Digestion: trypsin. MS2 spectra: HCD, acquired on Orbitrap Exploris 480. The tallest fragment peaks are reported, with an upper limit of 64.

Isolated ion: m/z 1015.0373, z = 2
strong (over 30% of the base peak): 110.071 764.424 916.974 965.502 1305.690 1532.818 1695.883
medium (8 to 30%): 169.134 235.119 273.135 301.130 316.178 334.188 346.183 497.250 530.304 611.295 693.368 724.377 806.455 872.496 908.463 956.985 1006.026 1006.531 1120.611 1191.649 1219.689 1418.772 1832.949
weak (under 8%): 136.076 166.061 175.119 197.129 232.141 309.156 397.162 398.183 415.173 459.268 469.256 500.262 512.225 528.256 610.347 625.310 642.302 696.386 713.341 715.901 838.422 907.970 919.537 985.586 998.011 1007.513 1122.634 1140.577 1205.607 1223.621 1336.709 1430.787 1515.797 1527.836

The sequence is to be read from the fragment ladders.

Precursor neutral mass is 2028.060 Da (m/z 1015.0373, charge state 2+).

y ladder from the C-terminus, baseline water + proton = 19.018:
y1 175.119: +156.101 = R
y2 232.141: +57.022 = G
y3 346.183: +114.042 = N
y4 459.268: +113.085 = L/I
y5 530.304: +71.036 = A
y6 693.368: +163.064 = Y
y7 806.455: +113.087 = L/I
y8 919.537: +113.082 = L/I
y10 1120.611: +201.074 = perhaps N + S (order unknown)
y11 1191.649: +71.038 = A
y12 1305.690: +114.041 = N
y13 1418.772: +113.082 = L/I
y14 1532.818: +114.046 = N
y15 1695.883: +163.065 = Y
y16 1832.949: +137.066 = H
Last y ion to MH+: 196.12 = perhaps P + V (order unknown)

b series, reading in from the N-terminus, initial value a proton (1.007):
b2 197.129: +196.122 = perhaps P + V (order unknown)
b3 334.188: +137.059 = H
b4 497.250: +163.062 = Y
b5 611.295: +114.045 = N
b6 724.377: +113.082 = L/I
b7 838.422: +114.045 = N
b? 1223.621: +385.199 = a gap of unknown composition
b? 1336.709: +113.088 = L/I

Combined: <196.122>HYNLNA<201.074>LLYALNGR. These steps give only the mass of each gap. Mass does not tell L from I, so L stands for either.

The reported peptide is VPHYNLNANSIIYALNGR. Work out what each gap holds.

- VP: calculated 196.121, observed 196.122
- NS: calculated 201.075, observed 201.074
Peptide mass: 2028.054 Da (calculated).

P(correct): 0.99
Assignments:
* 916.97 = y16 2+
* 1532.82 = y14
* 1305.69 = y12
* 1695.88 = y15
* 110.07 = imm H
* 965.50 = y17 2+
* 334.19 = b3
* 1006.53 = precursor-NH3 2+
* 908.46 = y16-NH3 2+
* 235.12 = internal PH
* 301.13 = internal HY
* 1120.61 = y10
* 1191.65 = y11
* 1418.77 = y13
* 693.37 = y6
* 1832.95 = y16
* 806.46 = y7
* 273.14 = internal HY-CO
* 530.30 = y5
* 497.25 = b4
* 316.18 = b3-H2O
* 1006.03 = precursor-H2O 2+
* 724.38 = b6
* 956.99 = y17-NH3 2+
* 346.18 = y3
* 611.30 = b5
* 169.13 = a2
* 907.97 = y16-H2O 2+
* 415.17 = internal HYN
* 625.31 = internal PHYNL
* 398.18 = internal PHY
* 232.14 = y2
* 197.13 = b2
* 1515.80 = y14-NH3
* 469.26 = a4
* 919.54 = y8
* 175.12 = y1
* 528.26 = internal HYNL
* 459.27 = y4
* 1205.61 = b11-H2O
* 136.08 = imm Y
* 1223.62 = b11
* 1336.71 = b12
* 512.23 = internal PHYN
* 696.39 = a6
* 838.42 = b7